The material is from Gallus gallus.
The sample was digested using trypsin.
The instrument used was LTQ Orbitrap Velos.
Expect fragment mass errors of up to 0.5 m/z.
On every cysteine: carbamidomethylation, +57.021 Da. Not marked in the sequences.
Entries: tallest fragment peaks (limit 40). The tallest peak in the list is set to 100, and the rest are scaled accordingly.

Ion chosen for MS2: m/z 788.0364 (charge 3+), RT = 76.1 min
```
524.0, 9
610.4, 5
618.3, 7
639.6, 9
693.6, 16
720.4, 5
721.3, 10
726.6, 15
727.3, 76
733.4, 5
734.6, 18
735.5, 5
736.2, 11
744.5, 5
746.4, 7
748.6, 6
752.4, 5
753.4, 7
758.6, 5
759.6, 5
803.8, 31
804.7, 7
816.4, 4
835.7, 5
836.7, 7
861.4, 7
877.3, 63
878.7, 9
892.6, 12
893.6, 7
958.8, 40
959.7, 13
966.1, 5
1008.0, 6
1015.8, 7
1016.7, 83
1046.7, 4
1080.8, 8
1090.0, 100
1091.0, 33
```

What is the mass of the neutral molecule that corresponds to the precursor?
2361.087 Da; that is (m/z − 1.00728) times 3.

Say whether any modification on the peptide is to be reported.
None to report.

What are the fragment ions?
524.0 y9(2+), 610.4 b5, 618.3 y5, 639.6 y16(3+), 693.6 y12(2+), 733.4 y6, 803.8 y14(2+), 861.4 y7, 877.3 y15(2+), 958.8 y16(2+), 1046.7 y9, 1090.0 y18(2+)

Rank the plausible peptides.
ALFDYFGYSHDGKQDQEITK
Probability: 99%

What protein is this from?
Apolipoprotein B (APOB, A0A8V0XV56), residues 725 to 744.

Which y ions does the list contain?
y5, y6, y7, y9, y12, y14, y15, y16 and y18.